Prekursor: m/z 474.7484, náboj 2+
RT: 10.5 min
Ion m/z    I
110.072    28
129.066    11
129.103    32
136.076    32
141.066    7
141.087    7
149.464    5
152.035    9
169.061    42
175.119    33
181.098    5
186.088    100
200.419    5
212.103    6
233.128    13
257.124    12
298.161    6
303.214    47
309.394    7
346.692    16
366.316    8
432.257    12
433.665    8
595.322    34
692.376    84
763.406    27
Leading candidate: GQAPYEKR (99%)
Modifications: none
Precursor mass error: -0.2 ppm
Intensity explained: 75%
Cleavages seen: 6 of 7
Observed mass: 947.482 Da
Peptide ends: one end was not made by the enzyme
Interpreted peaks:
ion	m/z
b2	186.088
y5	692.376
y2	303.214
b2-NH3	169.061
y4	595.322
y1	175.119
imm(Y)	136.076
y6	763.406
y5^2	346.692
b3	257.124
y3	432.257
y4^2	298.161

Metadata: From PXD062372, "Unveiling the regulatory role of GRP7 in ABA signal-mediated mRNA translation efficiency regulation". The sample derives from Arabidopsis thaliana. The study examines how abscisic acid signalling regulates mRNA translation efficiency in Arabidopsis through the RNA-binding proteins GRP7 and GRP8. In this proteomics part, FLAG-tagged ribosomal protein eL18 was immunoprecipitated from transgenic seedlings to identify ribosome-associated proteins, with wild-type Col-0 seedlings as the negative control. Recorded for this sample: material: seedlings, 3 days old; strain: Col-0; genotype: pACTIN2::FLAG-eL18y transgenic; extract: anti-FLAG immunoprecipitate; method: in-gel digest, nanoLC-MS/MS Q Exactive. Protease for the digest: trypsin. Spectra were acquired by HCD fragmentation.